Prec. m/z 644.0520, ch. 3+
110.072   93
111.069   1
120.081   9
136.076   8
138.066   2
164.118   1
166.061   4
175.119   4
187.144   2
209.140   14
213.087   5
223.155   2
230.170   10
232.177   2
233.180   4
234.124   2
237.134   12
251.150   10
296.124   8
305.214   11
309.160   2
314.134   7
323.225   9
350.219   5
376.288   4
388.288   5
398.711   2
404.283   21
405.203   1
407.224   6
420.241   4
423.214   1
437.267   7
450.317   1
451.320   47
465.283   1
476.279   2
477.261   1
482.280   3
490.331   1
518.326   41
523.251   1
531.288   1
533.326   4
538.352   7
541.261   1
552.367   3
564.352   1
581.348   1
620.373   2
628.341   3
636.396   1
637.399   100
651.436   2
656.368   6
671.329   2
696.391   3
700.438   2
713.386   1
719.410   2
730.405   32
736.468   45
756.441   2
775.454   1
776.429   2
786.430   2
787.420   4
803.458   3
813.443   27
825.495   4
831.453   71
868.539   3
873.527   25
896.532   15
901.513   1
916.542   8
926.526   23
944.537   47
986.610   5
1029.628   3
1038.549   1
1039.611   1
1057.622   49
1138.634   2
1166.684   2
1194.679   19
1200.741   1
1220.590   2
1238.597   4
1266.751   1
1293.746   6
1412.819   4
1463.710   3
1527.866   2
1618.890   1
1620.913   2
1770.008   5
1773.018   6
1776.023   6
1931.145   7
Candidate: (tmtpro)-VNPDTIIHVWK(tmtpro), probability 99%
PTMs: a TMTpro tag on the N-terminus and a TMTpro tag on K11 | Calculated mass: 1929.1333 Da | Matched intensity: 79% | Cleavages seen: 9 of 10 | Protein: Beta-hexosaminidase subunit alpha (HEXA, A0A9F5J5K2) | Protein's organism: Python bivittatus | Precursor neutral mass: 1929.134 Da
Fragment assignments: 451.320 (y1), 637.399 (y2), 736.468 (y3), 873.527 (y4), 437.267 (y4^2+), 986.610 (y5), 1200.741 (y7), 1412.819 (y9), 404.283 (b1), 518.326 (b2), 730.405 (b4), 831.453 (b5), 944.537 (b6), 1057.622 (b7), 1194.679 (b8), 1293.746 (b9), 620.373 (y2-NH3), 813.443 (b5-H2O), 926.526 (b6-H2O), 1039.611 (b7-H2O), 376.288 (a1), 490.331 (a2), 803.458 (a5), 916.542 (a6), 1029.628 (a7), 1166.684 (a8), 209.140 (int. HV-CO), 213.087 (int. PD), 223.155 (int. IH-CO), 237.134 (int. HV), 251.150 (int. IH), 296.124 (int. PDT-H2O), 314.134 (int. PDT), 350.219 (int. IHV), 423.214 (int. HVW), 465.283 (int. TIIH), 110.072 (immonium H), 305.214 (intact tag)

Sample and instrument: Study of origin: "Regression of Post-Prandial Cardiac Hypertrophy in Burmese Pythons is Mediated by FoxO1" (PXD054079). The sample under study is from Python bivittatus. Proteolysis was carried out with trypsin. Which instrument? Q Exactive HF-X. Note that fragments of known charge are reported as if singly charged.